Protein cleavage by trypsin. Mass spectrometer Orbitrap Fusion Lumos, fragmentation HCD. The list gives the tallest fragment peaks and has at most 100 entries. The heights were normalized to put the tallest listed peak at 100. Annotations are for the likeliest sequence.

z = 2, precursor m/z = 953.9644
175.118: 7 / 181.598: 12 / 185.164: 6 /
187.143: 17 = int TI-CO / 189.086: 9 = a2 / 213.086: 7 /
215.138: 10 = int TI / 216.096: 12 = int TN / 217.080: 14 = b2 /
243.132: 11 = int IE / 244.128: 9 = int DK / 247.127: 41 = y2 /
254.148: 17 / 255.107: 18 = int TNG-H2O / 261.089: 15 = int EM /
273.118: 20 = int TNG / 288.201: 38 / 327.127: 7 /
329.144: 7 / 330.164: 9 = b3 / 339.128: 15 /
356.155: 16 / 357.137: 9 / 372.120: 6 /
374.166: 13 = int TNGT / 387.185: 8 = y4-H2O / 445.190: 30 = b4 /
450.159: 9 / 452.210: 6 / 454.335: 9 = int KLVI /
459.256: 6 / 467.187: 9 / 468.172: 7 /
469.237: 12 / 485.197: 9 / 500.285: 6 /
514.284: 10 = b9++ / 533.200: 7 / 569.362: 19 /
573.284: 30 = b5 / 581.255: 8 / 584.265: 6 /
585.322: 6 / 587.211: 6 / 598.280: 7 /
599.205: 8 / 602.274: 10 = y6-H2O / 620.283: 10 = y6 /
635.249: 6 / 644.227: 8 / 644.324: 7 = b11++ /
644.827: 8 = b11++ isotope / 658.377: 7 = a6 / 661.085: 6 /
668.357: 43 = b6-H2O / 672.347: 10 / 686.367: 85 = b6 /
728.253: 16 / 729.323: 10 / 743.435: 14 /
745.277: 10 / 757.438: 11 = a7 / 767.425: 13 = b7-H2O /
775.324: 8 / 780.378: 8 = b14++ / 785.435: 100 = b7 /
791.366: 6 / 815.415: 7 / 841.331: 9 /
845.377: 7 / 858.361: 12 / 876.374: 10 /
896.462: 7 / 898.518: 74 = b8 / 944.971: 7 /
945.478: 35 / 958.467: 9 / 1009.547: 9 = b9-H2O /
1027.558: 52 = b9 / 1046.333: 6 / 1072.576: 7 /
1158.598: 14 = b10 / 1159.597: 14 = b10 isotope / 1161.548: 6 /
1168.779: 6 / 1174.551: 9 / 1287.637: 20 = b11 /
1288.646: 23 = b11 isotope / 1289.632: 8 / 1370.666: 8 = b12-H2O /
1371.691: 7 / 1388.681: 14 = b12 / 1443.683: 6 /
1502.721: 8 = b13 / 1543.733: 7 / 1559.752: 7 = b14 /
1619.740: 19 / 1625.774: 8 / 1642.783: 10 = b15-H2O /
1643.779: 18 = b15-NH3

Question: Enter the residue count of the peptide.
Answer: 17 residues in total.

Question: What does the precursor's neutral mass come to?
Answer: A neutral mass of 1905.914 Da follows from (m/z − 1.00728) × 2.

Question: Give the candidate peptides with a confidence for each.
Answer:
- TDLDKLVIEMETNGTID - almost certain, 99%